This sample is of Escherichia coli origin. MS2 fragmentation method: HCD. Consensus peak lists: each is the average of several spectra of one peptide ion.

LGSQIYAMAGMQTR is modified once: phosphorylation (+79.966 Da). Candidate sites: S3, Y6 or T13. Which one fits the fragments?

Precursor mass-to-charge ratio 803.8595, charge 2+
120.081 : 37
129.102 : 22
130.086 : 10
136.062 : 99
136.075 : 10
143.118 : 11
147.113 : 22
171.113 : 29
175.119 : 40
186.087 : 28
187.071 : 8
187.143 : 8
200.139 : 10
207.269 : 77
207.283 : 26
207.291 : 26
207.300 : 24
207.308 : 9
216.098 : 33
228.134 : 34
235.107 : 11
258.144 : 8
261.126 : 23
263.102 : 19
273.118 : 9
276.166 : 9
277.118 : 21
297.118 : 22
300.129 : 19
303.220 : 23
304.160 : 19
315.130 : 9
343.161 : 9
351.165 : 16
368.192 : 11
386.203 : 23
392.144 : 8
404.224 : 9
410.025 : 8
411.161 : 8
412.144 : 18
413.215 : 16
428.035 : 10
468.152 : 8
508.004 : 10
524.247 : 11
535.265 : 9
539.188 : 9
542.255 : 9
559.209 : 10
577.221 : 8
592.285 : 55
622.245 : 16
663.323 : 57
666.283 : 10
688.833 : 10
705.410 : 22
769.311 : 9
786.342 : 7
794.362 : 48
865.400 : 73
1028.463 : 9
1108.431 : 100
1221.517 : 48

LGSQIY(ph)AMAGMQTR, with Y6 as the site. What is seen for b3 at 258.144, y9 at 1108.431 and y10 at 1221.517 fits Y6 and does not fit S3. The assignment to Y6 agrees with y5 at 592.285, y6 at 663.323 and y8 at 865.400, while the assignment to T13 does not.

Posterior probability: 99%
Assigned peaks: imm. Y = 136.075 | a2 = 143.118 | b2 = 171.113 | y1 = 175.119 | b3 = 258.144 | internal-GSQ = 273.118 | y2 = 276.166 | b4-H2O = 368.192 | b4 = 386.203 | y3 = 404.224 | y4 = 535.265 | y5 = 592.285 | y6 = 663.323 | y11-H2O++ = 666.283 | y7 = 794.362 | y8 = 865.400 | y9 = 1108.431 | y10 = 1221.517